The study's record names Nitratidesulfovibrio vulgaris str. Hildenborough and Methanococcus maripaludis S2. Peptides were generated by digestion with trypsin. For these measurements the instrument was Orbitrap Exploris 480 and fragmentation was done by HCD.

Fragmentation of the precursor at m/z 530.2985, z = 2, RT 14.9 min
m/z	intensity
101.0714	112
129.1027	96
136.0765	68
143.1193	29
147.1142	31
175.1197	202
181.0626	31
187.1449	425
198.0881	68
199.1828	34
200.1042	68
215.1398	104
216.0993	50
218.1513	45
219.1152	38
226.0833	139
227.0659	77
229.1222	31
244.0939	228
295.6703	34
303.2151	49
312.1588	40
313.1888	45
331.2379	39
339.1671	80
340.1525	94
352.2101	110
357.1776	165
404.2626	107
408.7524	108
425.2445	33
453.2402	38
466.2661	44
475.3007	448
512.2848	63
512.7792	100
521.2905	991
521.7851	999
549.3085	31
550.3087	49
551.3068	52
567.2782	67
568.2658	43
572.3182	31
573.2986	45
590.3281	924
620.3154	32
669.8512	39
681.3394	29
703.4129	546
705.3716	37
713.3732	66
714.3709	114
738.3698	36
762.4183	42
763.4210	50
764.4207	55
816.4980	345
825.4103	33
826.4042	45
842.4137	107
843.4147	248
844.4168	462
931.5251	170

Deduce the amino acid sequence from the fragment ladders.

Precursor at m/z 530.2985 and 2+, hence neutral mass 1058.582 Da.

y series, read from the C-terminus, beginning at water plus a proton (19.018):
y1 175.1197: +156.1019 = R
y2 303.2151: +128.0954 = K
y3 404.2626: +101.0475 = T
y4 475.3007: +71.0381 = A
y5 590.3281: +115.0274 = D
y6 703.4129: +113.0848 = L/I
y7 816.4980: +113.0851 = L/I
y8 931.5251: +115.0271 = D
Interval from the last y ion to the full peptide (MH+): 128.06 = Q

b-ion series, N-terminus onward, starting at 1.007 (a proton):
b2 244.0939: +243.0866 = a gap, perhaps D + Q, or E + N, or G + W
b3 357.1776: +113.0837 = L/I

This spectrum was matched to QDLLDATKR, which has a computed mass of 1058.572 Da. The mass differences alone cannot distinguish L from I.

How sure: very high
Annotation: p-NH3++ at 521.7851 | p-H2O++ at 521.2905 | y(5) at 590.3281 | y(6) at 703.4129 | y(4) at 475.3007 | y(7) at 816.4980 | b(2) at 244.0939 | y(1) at 175.1197 | y(8) at 931.5251 | b(3) at 357.1776 | b(2)-H2O at 226.0833 | a(1) at 101.0714 | y(6)++ at 352.2101 | y(7)++ at 408.7524 | y(3) at 404.2626 | b(3)-NH3 at 340.1525 | b(3)-H2O at 339.1671 | b(2)-NH3 at 227.0659 | b(5)-H2O at 567.2782 | a(2) at 216.0993 | y(2) at 303.2151 | y(5)-NH3 at 573.2986 | y(8)++ at 466.2661 | b(5)-NH3 at 568.2658 | b(4)-NH3 at 453.2402 | y(5)++ at 295.6703 | y(5)-H2O at 572.3182